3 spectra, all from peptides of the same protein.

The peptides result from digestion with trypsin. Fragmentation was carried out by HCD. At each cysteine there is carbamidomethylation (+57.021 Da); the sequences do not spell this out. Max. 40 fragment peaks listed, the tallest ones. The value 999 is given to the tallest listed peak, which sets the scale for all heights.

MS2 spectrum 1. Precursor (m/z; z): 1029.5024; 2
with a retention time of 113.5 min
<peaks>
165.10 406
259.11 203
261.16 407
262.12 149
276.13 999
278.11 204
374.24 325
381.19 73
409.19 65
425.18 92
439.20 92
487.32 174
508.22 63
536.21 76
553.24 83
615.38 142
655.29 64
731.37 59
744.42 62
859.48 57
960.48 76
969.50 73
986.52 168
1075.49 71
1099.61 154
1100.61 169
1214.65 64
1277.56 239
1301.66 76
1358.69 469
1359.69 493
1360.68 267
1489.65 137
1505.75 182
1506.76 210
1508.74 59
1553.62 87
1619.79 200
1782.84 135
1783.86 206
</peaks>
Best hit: FQYNFGSDIQNEQIINK
Estimated confidence: 0.99
Close rivals: none found
Peak annotations:
259.11	b2-17
261.16	y2
262.12	int(NF)
276.13	b2
278.11	int(YN)
374.24	y3
425.18	int(YNF)
439.20	b3
487.32	y4
536.21	b4-17
553.24	b4
615.38	y5
744.42	y6
969.50	y8-17
986.52	y8
1099.61	y9
1100.61	y9 isotope
1214.65	y10
1301.66	y11
1358.69	y12
1359.69	y12 isotope
1505.75	y13
1506.76	y13 isotope
1619.79	y14
1782.84	y15

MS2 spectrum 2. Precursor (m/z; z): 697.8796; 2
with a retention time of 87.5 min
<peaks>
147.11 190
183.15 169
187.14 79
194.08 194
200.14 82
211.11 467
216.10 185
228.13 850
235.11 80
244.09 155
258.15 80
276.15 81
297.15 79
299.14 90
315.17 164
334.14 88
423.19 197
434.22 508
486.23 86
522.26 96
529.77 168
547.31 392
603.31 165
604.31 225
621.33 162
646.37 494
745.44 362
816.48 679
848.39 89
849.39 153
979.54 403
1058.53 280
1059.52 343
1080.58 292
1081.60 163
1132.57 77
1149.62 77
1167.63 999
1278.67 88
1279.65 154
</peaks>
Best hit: VQSTYAVVLSAEK
Estimated confidence: 0.99
Close rivals: none found
Peak annotations:
147.11	y1
200.14	a2
211.11	b2-17
216.10	int(QS)
228.13	b2
235.11	int(YA)
258.15	y2-18
276.15	y2
297.15	b3-18
315.17	b3
423.19	int(STYA)
434.22	y4
547.31	y5
646.37	y6
745.44	y7
816.48	y8
979.54	y9
1149.62	y11-18
1167.63	y11

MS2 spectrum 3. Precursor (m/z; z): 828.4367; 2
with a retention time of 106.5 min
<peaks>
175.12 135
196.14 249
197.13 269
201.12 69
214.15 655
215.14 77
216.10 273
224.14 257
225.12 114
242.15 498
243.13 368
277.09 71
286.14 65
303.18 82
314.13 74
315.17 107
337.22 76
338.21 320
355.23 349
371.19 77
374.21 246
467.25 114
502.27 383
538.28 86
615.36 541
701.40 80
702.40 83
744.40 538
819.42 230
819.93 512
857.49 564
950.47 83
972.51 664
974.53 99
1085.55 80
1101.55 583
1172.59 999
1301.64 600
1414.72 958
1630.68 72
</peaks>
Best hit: QLLEAEDLEIQAQR
Estimated confidence: 0.99
Close rivals: none found
Peak annotations:
175.12	y1
214.15	a2
215.14	int(LE-28)
224.14	b2-18
225.12	b2-17
242.15	b2
243.13	int(LE)
303.18	y2
337.22	b3-18
338.21	b3-17
355.23	b3
371.19	int(EIQ)
374.21	y3
467.25	b4-17
502.27	y4
538.28	b5-17
615.36	y5
744.40	y6
819.42	precursor-18(2+)
857.49	y7
972.51	y8
1101.55	y9
1172.59	y10
1301.64	y11
1414.72	y12

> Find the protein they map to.
Transporter (B9G79_13605, A0A1Z3NAS7, Bdellovibrio bacteriovorus).

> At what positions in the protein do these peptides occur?
FQYNFGSDIQNEQIINK (362-378), QLLEAEDLEIQAQR (392-405), VQSTYAVVLSAEK (407-419).

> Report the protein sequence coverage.
The peptides cover 44 of the 494 residues, i.e. 9%.